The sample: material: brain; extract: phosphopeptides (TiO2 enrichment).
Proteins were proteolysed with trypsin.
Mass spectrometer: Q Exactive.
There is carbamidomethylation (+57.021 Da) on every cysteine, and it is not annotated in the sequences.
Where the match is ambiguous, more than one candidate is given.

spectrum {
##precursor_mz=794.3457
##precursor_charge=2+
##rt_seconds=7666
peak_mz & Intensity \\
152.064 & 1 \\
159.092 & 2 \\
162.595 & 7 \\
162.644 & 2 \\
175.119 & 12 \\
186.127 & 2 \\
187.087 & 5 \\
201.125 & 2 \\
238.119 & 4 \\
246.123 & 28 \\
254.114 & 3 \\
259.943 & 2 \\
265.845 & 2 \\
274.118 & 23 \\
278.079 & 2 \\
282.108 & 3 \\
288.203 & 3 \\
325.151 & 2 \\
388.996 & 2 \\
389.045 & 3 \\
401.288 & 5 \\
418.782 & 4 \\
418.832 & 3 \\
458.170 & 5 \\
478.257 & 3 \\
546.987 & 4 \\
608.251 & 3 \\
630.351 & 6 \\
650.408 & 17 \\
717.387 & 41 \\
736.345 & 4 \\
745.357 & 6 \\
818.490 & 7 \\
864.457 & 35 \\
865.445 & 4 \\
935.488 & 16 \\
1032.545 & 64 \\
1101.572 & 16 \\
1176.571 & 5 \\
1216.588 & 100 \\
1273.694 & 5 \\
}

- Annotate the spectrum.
  175.119  y1
288.203  y2
401.288  y3
630.351  y5
717.387  y6
864.457  y7
935.488  y8
1032.545  y9
274.118  b2
1101.572  y10-H3PO4
1216.588  y11-H3PO4
458.170  b4-H3PO4
246.123  a2
745.357  precursor-H3PO4++
159.092  Imm-W

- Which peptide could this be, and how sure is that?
  SWDS(+79.97)PAFSNDIIR (99%)

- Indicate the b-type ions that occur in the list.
  b2.

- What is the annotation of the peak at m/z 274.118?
  At m/z 274.118: b2, corresponding to the first 2 residues (SW), charge 1+.